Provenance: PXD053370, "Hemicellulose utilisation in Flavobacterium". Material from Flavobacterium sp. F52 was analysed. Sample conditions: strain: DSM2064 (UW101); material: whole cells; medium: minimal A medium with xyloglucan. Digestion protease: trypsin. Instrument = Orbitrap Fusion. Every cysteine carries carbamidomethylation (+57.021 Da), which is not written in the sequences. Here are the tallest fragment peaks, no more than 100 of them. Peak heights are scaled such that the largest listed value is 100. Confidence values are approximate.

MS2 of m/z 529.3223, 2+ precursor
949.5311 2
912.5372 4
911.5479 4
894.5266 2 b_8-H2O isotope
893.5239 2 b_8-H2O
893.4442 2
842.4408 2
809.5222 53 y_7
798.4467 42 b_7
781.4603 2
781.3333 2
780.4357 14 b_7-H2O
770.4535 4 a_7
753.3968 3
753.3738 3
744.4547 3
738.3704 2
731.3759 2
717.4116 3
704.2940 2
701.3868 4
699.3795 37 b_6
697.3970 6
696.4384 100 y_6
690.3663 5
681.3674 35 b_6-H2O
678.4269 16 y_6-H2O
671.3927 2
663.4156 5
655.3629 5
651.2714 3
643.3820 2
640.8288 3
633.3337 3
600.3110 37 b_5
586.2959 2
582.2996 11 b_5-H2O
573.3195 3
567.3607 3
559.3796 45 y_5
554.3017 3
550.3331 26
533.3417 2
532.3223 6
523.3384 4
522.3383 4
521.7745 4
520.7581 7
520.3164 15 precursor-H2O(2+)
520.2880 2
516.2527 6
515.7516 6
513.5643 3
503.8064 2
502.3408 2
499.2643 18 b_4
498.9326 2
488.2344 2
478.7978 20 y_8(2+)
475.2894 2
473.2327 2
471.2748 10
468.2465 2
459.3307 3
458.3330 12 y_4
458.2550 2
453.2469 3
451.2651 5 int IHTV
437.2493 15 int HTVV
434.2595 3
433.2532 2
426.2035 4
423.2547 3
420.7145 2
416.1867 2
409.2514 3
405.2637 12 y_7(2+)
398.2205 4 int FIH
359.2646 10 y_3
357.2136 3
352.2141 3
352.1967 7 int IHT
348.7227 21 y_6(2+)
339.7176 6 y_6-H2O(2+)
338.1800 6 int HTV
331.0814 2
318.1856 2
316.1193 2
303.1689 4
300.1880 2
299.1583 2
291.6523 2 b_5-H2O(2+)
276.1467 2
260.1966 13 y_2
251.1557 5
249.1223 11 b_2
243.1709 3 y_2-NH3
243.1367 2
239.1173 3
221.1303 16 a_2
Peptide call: TFIHTVVLK
Assignment confidence: 99%
Error: -2.9 ppm | Cleavages seen: 7 of 8 | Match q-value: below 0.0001 | Measured neutral mass: 1056.630 Da